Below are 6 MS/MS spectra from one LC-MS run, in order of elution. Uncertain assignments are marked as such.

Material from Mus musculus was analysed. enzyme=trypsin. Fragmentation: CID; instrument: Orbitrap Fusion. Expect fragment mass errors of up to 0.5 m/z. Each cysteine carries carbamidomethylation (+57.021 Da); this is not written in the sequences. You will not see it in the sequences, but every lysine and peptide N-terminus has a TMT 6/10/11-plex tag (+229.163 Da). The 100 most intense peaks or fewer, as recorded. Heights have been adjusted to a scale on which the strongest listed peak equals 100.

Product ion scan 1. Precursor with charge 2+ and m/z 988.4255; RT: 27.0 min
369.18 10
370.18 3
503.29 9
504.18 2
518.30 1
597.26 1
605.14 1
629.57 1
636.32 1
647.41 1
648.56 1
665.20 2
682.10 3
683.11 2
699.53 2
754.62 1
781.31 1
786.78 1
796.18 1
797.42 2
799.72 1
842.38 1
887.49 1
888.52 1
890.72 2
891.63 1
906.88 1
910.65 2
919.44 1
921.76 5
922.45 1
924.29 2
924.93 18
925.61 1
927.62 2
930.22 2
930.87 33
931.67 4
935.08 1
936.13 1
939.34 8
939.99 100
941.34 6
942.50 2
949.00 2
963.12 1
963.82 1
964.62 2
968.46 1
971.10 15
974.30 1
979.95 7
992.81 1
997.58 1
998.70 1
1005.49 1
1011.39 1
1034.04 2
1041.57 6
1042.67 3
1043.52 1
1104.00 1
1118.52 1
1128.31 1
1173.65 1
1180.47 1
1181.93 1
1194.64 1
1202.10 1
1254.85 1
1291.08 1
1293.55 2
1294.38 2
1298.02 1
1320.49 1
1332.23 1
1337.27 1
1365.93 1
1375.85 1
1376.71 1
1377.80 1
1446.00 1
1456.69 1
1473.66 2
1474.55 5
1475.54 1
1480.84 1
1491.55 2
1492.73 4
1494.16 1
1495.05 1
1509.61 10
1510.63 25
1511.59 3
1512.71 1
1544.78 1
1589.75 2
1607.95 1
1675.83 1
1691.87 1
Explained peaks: y3 = 369.18, y9 = 971.10, y13++ = 665.20, y15 = 1473.66, b3 = 503.29, y10-NH3 = 1041.57, b15-H3PO4 = 1509.61, b3 13C = 504.18, y10-NH3 13C = 1042.67
Best candidate: ASDSGPSSSSSSSSS(ph)PPR (confidence 55%); ASDSGPSSSSSS(ph)SSSPPR (confidence 10%); ASDSGPSSSSSSSS(ph)SPPR (confidence 10%); ASDSGPSSSSSSS(ph)SSPPR (confidence 10%)
The peaks do not settle the modification site.

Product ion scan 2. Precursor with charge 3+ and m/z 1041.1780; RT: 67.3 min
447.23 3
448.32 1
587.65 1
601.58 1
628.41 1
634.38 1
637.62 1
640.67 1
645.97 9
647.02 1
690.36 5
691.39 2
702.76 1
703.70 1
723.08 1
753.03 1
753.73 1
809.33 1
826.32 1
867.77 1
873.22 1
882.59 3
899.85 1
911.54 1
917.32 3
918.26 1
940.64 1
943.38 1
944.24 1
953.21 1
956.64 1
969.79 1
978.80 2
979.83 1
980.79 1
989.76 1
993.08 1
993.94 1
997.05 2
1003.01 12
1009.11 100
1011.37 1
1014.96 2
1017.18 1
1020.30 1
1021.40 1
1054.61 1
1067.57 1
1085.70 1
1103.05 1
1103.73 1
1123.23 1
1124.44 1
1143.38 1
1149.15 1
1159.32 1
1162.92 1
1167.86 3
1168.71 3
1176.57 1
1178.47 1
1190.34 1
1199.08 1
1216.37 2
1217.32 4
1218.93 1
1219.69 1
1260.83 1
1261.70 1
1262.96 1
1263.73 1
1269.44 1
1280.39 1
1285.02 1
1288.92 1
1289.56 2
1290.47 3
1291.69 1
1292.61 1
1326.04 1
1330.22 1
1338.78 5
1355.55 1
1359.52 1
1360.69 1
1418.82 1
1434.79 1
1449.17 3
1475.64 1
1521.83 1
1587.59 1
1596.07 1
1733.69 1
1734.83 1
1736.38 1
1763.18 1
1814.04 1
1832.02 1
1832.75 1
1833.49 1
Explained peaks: y2 = 447.23, y5 = 690.36, y9 = 1290.47, y9++ = 645.97, b5 = 917.32, b16-H3PO4++ = 1167.86, y2 13C = 448.32, y5 13C = 691.39, b5 13C = 918.26
Best candidate: KGTGDCS(ph)DEEVDGKADGADAK (confidence 55%); KGT(ph)GDCSDEEVDGKADGADAK (confidence 35%)
The peaks do not settle the modification site.

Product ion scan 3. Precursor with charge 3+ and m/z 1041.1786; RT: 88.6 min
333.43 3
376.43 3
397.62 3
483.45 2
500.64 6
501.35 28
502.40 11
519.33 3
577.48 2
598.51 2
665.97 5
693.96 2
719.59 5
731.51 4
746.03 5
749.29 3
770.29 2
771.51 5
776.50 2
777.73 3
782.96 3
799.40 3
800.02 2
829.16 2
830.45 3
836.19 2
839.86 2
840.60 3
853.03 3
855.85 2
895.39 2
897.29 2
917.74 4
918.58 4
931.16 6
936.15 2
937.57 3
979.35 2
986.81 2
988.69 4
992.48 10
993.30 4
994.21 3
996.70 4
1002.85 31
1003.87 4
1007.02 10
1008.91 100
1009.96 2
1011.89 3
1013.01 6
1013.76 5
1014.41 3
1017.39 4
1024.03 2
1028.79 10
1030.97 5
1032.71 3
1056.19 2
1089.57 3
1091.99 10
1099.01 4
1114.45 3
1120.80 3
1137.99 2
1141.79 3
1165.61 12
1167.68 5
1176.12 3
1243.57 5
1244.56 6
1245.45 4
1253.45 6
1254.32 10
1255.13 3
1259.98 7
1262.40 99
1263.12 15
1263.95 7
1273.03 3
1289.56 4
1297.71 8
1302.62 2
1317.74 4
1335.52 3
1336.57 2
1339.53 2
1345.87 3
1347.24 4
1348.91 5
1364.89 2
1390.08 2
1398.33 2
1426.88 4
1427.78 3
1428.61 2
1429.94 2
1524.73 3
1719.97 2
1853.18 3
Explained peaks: y1 = 376.43, y5 = 830.45, y10 = 1426.88, y23++ = 1345.87, b3 = 519.33, y8-NH3 = 1165.61, b3-H2O = 501.35, b15-H3PO4++ = 799.40, prec-H3PO4+++ = 1008.91, b3-H2O 13C = 502.40, y10 13C = 1427.78
Best candidate: MASPPPSGPPSAAHT(ph)PFHQSPVEEK (confidence 50%); MAS(ph)PPPSGPPSAAHTPFHQSPVEEK (confidence 30%); MASPPPSGPPS(ph)AAHTPFHQSPVEEK (confidence 10%)
The peaks do not settle the modification site.

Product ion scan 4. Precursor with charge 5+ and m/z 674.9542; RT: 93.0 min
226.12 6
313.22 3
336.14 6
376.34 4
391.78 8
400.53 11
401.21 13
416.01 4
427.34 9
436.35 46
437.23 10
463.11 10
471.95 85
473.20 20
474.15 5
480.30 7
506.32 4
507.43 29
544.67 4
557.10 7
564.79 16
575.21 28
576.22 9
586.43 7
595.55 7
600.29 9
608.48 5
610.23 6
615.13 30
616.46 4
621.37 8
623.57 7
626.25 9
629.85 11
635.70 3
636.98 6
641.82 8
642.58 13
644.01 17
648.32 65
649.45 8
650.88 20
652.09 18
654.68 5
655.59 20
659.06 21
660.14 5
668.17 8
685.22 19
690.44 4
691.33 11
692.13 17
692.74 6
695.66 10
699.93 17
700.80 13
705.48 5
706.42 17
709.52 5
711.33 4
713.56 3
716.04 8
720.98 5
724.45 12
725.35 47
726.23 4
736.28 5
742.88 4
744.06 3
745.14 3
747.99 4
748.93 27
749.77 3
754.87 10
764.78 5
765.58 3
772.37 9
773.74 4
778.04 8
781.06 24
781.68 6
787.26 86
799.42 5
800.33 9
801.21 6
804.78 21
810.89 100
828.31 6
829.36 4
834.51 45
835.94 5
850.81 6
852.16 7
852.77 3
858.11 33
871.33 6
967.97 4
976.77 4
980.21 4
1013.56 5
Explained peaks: y1 = 376.34, y2 = 473.20, y11+++ = 691.33, y15+++ = 810.89, y16+++ = 834.51, y17+++ = 858.11, b3 = 575.21, b5 = 800.33, b6 = 871.33, b6++ = 436.35, b7++ = 471.95, b8 = 1013.56, b11++ = 650.88, b12-H2O++ = 706.42, prec-H3PO4^5 = 655.59, y2 13C = 474.15, b3 13C = 576.22, b5 13C = 801.21
Best candidate: ESEPQAAADATEVKES(ph)TEEKPK (confidence 50%); ESEPQAAADATEVKEST(ph)EEKPK (confidence 35%); ESEPQAAADAT(ph)EVKESTEEKPK (confidence 10%)
The peaks do not settle the modification site.

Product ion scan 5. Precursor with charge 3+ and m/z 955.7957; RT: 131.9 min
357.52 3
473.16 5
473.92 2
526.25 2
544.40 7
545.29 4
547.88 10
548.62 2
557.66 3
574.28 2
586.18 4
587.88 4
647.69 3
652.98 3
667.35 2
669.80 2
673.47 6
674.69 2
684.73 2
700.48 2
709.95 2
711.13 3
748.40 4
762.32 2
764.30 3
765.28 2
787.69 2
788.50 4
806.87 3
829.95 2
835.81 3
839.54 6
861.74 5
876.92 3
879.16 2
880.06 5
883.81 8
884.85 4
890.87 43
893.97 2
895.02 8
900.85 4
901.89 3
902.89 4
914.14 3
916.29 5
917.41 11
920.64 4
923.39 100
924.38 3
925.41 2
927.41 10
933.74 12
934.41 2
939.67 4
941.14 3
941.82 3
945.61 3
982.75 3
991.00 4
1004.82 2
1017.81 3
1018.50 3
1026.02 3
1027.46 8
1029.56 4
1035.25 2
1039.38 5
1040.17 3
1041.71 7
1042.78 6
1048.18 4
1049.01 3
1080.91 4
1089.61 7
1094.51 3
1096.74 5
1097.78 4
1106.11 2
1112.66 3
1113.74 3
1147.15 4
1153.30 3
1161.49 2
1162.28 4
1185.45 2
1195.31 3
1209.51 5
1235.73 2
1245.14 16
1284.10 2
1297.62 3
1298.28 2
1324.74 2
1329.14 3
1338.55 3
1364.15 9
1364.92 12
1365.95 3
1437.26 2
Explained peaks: y3 = 544.40, y4 = 673.47, y5 = 788.50, y8 = 1113.74, b4 = 574.28, b9 = 1209.51, b10 = 1338.55, b13++ = 933.74, b6-H3PO4 = 700.48, b16-H3PO4++ = 1048.18, b17-H3PO4++ = 1112.66, prec-H3PO4+++ = 923.39
Best candidate: GSAEGS(ph)S(ph)DEEGKLVIDEPAK (confidence 90%); GS(ph)AEGSS(ph)DEEGKLVIDEPAK (confidence 10%)
The peaks do not settle the modification site.
Precursor error: -1.7 ppm
Bond coverage: 8 of 19

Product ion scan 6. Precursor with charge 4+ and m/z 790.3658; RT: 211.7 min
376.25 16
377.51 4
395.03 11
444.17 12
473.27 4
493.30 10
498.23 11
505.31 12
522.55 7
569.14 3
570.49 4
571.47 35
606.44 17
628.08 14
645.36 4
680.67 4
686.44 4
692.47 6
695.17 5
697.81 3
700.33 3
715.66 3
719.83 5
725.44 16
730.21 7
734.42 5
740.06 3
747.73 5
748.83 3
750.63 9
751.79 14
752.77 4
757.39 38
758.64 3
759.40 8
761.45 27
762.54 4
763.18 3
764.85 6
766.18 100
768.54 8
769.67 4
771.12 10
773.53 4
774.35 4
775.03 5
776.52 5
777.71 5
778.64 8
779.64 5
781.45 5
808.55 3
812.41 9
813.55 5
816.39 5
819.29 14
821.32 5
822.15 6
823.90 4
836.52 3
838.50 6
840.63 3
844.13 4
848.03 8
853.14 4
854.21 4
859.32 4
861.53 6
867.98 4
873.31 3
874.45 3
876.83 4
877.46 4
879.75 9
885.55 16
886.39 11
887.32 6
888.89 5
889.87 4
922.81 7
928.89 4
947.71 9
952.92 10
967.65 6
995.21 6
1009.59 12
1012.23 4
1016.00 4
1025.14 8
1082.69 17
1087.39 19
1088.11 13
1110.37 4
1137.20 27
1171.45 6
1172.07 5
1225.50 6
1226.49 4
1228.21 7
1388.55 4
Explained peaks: y1 = 376.25, y2 = 505.31, y3 = 606.44, y6++ = 493.30, y7++ = 571.47, y8++ = 628.08, y10++ = 757.39, y14++ = 1025.14, y15++ = 1082.69, y16+++ = 771.12, b6 = 734.42, b8++ = 498.23, b9 = 1110.37, b10 = 1225.50, b11 = 1388.55, b12++ = 759.40, b15++ = 952.92, b16++ = 1009.59, b17++ = 1087.39, b18++ = 1137.20, y5-H3PO4++ = 395.03, y11-H2O++ = 812.41, b19-H3PO4++ = 1171.45, b20-H3PO4++ = 1228.21, y6-H3PO4++ or y5++ = 444.17, prec-H3PO4++++ = 766.18, b10 13C = 1226.49
Best candidate: GSGDTSNFDDYEEEEIRVS(ph)ITEK (confidence 90%); GSGDTSNFDDYEEEEIRVSIT(ph)EK (confidence 5%)
The peaks do not settle the modification site.
Precursor error: -1.3 ppm
Bond coverage: 15 of 22